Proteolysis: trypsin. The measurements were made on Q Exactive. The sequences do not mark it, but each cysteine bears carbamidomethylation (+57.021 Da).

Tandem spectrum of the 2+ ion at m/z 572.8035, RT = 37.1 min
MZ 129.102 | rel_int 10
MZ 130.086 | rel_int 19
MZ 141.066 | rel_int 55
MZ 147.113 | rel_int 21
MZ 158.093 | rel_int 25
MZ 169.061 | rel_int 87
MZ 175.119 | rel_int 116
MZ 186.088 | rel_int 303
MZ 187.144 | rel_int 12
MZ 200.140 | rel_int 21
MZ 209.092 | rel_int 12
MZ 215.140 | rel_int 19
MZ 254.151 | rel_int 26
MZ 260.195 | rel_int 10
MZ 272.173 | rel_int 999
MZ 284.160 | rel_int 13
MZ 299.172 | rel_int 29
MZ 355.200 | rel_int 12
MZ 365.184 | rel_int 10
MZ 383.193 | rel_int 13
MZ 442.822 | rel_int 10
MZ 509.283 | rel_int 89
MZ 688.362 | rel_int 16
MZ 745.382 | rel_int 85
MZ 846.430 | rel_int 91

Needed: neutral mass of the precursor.
Taking the proton mass 1.00728 off the m/z and then multiplying by 2 gives 1143.592 Da.

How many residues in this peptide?
It has 11 residues.

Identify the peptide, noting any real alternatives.
ANLTGSLTDPR
Chance of being right: 99%

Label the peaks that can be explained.
272.17 y2, 186.09 b2, 175.12 y1, 846.43 y8, 169.06 b2-NH3, 745.38 y7, 299.17 b3, 158.09 a2, 215.14 internal-LT, 688.36 y6, 383.19 b4-NH3, 187.14 internal-LT-CO

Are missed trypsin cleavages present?
It has none.

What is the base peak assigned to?
The ion observed at m/z 272.173 is y2. It represents the last 2 residues (PR), charge 1+.